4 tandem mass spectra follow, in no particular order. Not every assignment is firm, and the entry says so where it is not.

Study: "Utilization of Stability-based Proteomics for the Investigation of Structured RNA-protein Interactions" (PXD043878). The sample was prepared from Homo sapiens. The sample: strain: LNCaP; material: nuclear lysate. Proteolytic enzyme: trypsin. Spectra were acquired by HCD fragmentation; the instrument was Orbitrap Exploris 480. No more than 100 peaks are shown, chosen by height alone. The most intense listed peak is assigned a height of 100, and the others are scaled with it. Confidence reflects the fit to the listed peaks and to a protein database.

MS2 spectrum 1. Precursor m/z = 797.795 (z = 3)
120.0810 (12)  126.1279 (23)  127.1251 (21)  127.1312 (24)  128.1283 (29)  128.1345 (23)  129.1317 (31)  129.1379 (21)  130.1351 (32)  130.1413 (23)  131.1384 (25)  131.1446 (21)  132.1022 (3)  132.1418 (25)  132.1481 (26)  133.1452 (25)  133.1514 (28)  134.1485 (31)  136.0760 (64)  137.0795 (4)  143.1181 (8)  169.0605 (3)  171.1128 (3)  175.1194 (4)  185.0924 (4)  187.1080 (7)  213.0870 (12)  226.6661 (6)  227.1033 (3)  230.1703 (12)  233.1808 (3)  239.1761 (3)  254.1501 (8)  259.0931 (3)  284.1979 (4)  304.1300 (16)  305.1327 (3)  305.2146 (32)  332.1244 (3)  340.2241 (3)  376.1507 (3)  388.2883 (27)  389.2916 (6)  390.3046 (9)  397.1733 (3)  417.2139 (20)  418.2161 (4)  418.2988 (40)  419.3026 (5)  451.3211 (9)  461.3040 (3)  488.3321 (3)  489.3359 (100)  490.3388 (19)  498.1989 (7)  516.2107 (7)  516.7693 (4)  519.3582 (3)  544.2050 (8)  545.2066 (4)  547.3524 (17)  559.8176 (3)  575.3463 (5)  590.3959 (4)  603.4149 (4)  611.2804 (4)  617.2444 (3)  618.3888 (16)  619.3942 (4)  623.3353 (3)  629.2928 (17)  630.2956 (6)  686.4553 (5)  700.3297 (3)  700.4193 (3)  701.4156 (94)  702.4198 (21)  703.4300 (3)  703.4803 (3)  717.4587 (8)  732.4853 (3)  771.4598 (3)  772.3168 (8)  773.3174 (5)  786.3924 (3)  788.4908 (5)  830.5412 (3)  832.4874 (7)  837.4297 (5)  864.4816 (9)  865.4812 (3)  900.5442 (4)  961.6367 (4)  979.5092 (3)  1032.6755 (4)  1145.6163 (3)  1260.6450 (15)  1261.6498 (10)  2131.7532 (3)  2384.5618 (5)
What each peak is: no ion series assigned
Possible sequences: no confident match
Observed mass: 2390.363 Da

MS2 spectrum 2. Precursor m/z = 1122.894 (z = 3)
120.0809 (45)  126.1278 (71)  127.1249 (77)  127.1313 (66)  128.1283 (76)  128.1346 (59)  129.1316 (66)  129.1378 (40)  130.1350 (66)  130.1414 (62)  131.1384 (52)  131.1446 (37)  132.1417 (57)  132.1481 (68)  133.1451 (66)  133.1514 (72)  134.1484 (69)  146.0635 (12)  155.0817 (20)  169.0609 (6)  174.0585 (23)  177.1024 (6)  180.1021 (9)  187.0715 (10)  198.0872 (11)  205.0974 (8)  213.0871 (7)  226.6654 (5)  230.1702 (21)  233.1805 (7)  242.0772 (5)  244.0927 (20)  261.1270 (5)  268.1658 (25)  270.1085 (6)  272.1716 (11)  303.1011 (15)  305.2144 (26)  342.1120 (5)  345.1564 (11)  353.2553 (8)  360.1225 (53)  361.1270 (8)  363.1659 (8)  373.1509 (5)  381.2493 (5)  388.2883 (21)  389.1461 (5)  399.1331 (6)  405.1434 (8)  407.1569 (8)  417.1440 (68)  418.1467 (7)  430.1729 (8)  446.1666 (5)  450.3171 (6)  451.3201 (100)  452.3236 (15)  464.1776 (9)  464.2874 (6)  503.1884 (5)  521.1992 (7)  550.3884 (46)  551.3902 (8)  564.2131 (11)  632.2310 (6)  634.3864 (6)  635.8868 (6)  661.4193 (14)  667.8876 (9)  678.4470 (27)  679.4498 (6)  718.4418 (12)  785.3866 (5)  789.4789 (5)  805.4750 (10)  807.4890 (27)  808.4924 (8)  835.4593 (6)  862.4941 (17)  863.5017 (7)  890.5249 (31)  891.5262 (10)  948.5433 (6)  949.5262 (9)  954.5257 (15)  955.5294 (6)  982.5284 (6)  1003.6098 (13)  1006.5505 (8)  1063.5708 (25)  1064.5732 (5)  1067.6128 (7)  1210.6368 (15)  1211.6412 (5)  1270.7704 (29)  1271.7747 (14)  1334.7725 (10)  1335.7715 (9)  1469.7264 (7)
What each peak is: 451.3201 (y_1 +K(+304.21)), 550.3884 (y_2 +V), 678.4470 (y_3 +Q), 807.4890 (y_4 +E), 954.5257 (y_5 +M(+15.99)), 1067.6128 (y_6 +I), 1334.7725 (y_9 +PGL), 667.8876 (y_9++), 174.0585 (b_1 +(+42.01)-M), 303.1011 (b_2 +E), 360.1225 (b_3 +G), 417.1440 (b_4 +G), 564.2131 (b_5 +F), 661.4193 (y_3-NH3), 789.4789 (y_4-H2O), 890.5249 (y_5-CH4SO), 1003.6098 (y_6-CH4SO), 1270.7704 (y_9-CH4SO), 635.8868 (y_9-CH4SO++), 342.1120 (b_3-H2O), 399.1331 (b_4-H2O), 146.0635 (a_1), 389.1461 (a_4), 155.0817 (internal PG), 169.0609 (internal EG-H2O), 177.1024 (internal GF-CO), 187.0715 (internal EG), 205.0974 (internal GF), 213.0871 (internal DP), 244.0927 (internal EGG), 261.1270 (internal IM(+15.99)), 268.1658 (internal PGL), 270.1085 (internal DPG), 381.2493 (internal PGLI), 405.1434 (internal M(+15.99)EQ), 407.1569 (internal FGSD), 634.3864 (internal GSGK(+304.21)), 718.4418 (internal GK(+304.21)LD), 120.0809 (immonium F), 305.2144 (intact tag), 126.1278 (reporter), 127.1249 (reporter), 127.1313 (reporter), 128.1283 (reporter), 128.1346 (reporter), 129.1316 (reporter), 129.1378 (reporter), 130.1350 (reporter), 130.1414 (reporter), 131.1384 (reporter), 131.1446 (reporter), 132.1417 (reporter), 132.1481 (reporter), 133.1451 (reporter), 133.1514 (reporter), 134.1484 (reporter), 361.1270 (b_3 isotope), 418.1467 (b_4 isotope), 452.3236 (y_1 isotope), 551.3902 (y_2 isotope), 679.4498 (y_3 isotope), 808.4924 (y_4 isotope), 891.5262 (y_5-CH4SO isotope), 955.5294 (y_5 isotope), 1271.7747 (y_9-CH4SO isotope), 1335.7715 (y_9 isotope)
Possible sequences:
1. (+42.01)-MEGGFGSDFGGSGSGK(+304.21)LDPGLIM(+15.99)EQVK(+304.21) - 99%
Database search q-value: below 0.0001
Observed mass: 3365.660 Da
Order not shown by the fragments: G6-D18, P19-L21

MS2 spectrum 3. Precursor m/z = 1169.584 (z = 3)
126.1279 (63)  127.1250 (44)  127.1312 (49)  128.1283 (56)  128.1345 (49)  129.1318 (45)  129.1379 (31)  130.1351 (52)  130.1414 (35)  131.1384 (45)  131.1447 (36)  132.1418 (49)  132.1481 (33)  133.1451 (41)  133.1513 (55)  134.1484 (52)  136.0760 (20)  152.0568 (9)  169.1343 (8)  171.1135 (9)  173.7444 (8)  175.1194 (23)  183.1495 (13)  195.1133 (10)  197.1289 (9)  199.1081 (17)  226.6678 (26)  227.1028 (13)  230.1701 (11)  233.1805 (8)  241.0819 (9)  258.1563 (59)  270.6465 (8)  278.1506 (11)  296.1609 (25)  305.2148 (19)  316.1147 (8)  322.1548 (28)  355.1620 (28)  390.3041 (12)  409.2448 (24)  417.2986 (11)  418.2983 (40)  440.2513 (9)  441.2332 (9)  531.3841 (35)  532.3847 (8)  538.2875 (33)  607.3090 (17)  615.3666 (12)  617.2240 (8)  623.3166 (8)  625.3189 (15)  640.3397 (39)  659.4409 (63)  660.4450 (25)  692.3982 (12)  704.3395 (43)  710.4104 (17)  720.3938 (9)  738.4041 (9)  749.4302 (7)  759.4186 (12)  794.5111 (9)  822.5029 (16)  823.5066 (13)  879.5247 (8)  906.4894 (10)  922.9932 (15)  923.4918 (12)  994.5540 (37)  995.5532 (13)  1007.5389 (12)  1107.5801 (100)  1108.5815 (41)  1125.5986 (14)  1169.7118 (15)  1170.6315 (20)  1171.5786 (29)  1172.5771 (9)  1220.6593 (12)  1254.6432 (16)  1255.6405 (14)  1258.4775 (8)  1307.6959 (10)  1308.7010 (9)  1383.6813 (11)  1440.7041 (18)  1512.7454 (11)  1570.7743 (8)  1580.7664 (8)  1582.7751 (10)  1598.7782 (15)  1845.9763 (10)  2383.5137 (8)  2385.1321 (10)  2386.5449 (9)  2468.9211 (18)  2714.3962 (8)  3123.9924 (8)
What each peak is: 175.1194 (y_1 +R), 322.1548 (y_2 +M(+15.99)), 704.3395 (y_6), 1171.5786 (y_10), 418.2983 (b_1 +(+304.21)-L), 531.3841 (b_2 +L), 659.4409 (b_3 +Q), 822.5029 (b_4 +Y), 879.5247 (b_5 +G), 994.5540 (b_6 +D), 1125.5986 (b_7 +M), 1254.6432 (b_8 +E), 1383.6813 (b_9 +E), 1440.7041 (b_10 +G), 1598.7782 (b_12 +AS), 258.1563 (y_2-CH4SO), 640.3397 (y_6-CH4SO), 1220.6593 (y_11-CH4SO), 1307.6959 (y_12-CH4SO), 1107.5801 (b_7-H2O), 1580.7664 (b_12-H2O), 390.3041 (a_1), 794.5111 (a_4), 1570.7743 (a_12), 278.1506 (internal PPT-H2O), 296.1609 (internal PPT), 316.1147 (internal EEG), 355.1620 (internal PEQ), 409.2448 (internal PPTL), 441.2332 (internal PTLE), 538.2875 (internal PPTLE), 625.3189 (internal PPTLES), 136.0760 (immonium Y), 305.2148 (intact tag), 126.1279 (reporter), 127.1250 (reporter), 127.1312 (reporter), 128.1283 (reporter), 128.1345 (reporter), 129.1318 (reporter), 129.1379 (reporter), 130.1351 (reporter), 130.1414 (reporter), 131.1384 (reporter), 131.1447 (reporter), 132.1418 (reporter), 132.1481 (reporter), 133.1451 (reporter), 133.1513 (reporter), 134.1484 (reporter), 532.3847 (b_2 isotope), 660.4450 (b_3 isotope), 823.5066 (b_4 isotope), 995.5532 (b_6 isotope), 1108.5815 (b_7-H2O isotope), 1172.5771 (y_10 isotope), 1255.6405 (b_8 isotope), 1308.7010 (y_12-CH4SO isotope)
Possible sequences:
1. (+304.21)-LLQYGDMEEGASPPTLESLPEQLPVADM(+15.99)R - 99%
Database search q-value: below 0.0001
Observed mass: 3505.730 Da
Order not shown by the fragments: A11-S12, P13-L19, P20-L23, P24-D27

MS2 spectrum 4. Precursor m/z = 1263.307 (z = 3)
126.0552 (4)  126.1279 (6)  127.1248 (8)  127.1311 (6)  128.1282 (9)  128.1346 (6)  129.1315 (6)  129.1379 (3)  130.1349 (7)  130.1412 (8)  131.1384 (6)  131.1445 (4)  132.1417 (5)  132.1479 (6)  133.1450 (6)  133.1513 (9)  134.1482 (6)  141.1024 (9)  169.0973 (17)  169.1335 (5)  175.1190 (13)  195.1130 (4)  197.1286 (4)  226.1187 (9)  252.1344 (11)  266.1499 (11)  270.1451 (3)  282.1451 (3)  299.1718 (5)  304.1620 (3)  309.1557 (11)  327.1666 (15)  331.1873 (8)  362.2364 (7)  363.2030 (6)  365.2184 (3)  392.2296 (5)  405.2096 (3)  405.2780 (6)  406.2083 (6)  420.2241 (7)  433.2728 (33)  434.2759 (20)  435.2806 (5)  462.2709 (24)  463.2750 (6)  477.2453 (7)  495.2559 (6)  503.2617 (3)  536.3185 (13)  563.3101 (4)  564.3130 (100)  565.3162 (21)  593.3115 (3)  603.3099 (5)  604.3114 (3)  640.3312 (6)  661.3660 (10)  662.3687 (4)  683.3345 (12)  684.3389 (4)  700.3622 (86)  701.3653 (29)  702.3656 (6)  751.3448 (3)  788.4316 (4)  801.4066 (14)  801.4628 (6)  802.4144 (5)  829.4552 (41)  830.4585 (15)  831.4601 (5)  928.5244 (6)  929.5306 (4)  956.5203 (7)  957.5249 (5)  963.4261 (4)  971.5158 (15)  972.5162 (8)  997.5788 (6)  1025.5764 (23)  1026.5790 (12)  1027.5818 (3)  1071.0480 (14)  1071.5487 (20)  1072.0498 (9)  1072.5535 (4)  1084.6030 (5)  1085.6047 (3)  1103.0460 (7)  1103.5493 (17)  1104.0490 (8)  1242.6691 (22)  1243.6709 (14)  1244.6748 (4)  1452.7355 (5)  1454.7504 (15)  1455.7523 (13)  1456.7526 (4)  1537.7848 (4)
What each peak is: 175.1190 (y_1 +R), 304.1620 (y_2 +E), 405.2096 (y_3 +T), 603.3099 (y_5 +PT), 700.3622 (y_6 +P), 801.4066 (y_7 +T), 971.5158 (y_9 +GL), 1084.6030 (y_10 +L), 1242.6691 (y_12 +GT), 1454.7504 (y_14 +PD), 362.2364 (b_1 +(+304.21)-G), 433.2728 (b_2 +A), 564.3130 (b_3 +M), 661.3660 (b_4 +P), 829.4552 (b_6 +PA), 1025.5764 (b_8 +PV), 683.3345 (y_6-NH3), 1537.7848 (y_15-CH4SO), 405.2780 (a_2), 536.3185 (a_3), 801.4628 (a_6), 997.5788 (a_8), 141.1024 (internal PA-CO), 169.0973 (internal PA), 169.1335 (internal PV-CO), 195.1130 (internal PP), 197.1286 (internal PV), 226.1187 (internal PAG), 252.1344 (internal PPG), 266.1499 (internal PPA), 270.1451 (internal TPA), 327.1666 (internal PAGT), 363.2030 (internal PPAP), 365.2184 (internal PAPV), 420.2241 (internal PAPPG), 462.2709 (internal PPAPV), 495.2559 (internal PAGTPA), 126.1279 (reporter), 127.1248 (reporter), 127.1311 (reporter), 128.1282 (reporter), 128.1346 (reporter), 129.1315 (reporter), 129.1379 (reporter), 130.1349 (reporter), 130.1412 (reporter), 131.1384 (reporter), 131.1445 (reporter), 132.1417 (reporter), 132.1479 (reporter), 133.1450 (reporter), 133.1513 (reporter), 134.1482 (reporter), 434.2759 (b_2 isotope), 435.2806 (b_2 2nd isotope), 463.2750 (internal PPAPV isotope), 565.3162 (b_3 isotope), 604.3114 (y_5 isotope), 662.3687 (b_4 isotope), 684.3389 (y_6-NH3 isotope), 701.3653 (y_6 isotope), 702.3656 (y_6 2nd isotope), 802.4144 (y_7 isotope), 830.4585 (b_6 isotope), 831.4601 (b_6 2nd isotope), 972.5162 (y_9 isotope), 1026.5790 (b_8 isotope), 1027.5818 (b_8 2nd isotope), 1085.6047 (y_10 isotope), 1243.6709 (y_12 isotope), 1244.6748 (y_12 2nd isotope), 1455.7523 (y_14 isotope), 1456.7526 (y_14 2nd isotope)
Possible sequences:
1. (+304.21)-GAMPPAPVPAGTPAPPGPATM(+15.99)M(+15.99)PDGTLGLTPPTTER - 99%
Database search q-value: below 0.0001
Observed mass: 3786.899 Da
Order not shown by the fragments: P5-A6, P7-V8, P9-M22, P23-D24, G25-T26, G28-L29, P32-T33